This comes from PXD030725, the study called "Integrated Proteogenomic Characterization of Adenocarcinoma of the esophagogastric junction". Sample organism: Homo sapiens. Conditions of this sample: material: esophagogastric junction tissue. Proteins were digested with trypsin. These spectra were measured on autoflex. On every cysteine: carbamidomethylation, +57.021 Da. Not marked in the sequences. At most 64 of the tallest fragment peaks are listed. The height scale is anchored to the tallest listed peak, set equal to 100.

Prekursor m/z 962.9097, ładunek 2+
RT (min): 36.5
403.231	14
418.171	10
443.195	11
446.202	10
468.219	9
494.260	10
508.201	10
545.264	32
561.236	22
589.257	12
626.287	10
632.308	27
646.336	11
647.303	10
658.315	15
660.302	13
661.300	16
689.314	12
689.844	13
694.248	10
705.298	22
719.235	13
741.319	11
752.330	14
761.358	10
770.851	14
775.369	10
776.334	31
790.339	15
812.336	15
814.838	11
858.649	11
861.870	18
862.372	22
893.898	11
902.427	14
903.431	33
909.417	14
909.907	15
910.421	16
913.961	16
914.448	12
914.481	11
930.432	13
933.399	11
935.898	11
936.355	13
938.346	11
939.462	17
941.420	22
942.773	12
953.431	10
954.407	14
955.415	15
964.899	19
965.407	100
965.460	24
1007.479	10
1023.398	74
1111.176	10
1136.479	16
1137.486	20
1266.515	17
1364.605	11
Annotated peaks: 545.264 y5 | 705.298 y6 | 776.334 y7 | 936.355 y8 | 1023.398 y9 | 1136.479 y10 | 1364.605 y12 | 812.336 y15²⁺ | 861.870 y16²⁺ | 446.202 b5 | 561.236 b6 | 660.302 b7 | 902.427 b9 | 632.308 a7 | 954.407 precursor-NH3²⁺ | 862.372 y16²⁺+i | 1137.486 y10+i
Best hit: AMVGSDVELSCACPEGSR
Estimated probability: 0.99
Formula: C75H125N23O30S3
Calculated mass: 1923.8125 Da
Mass error: -4.0 ppm
Share of listed intensity explained: 34%
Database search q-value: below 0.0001
Source protein: ICOS ligand (ICOSLG, O75144)
Position in protein: 27-44
Measured neutral mass: 1923.805 Da
Order not shown by the fragments: A1-M2, G4-S5, P14-R18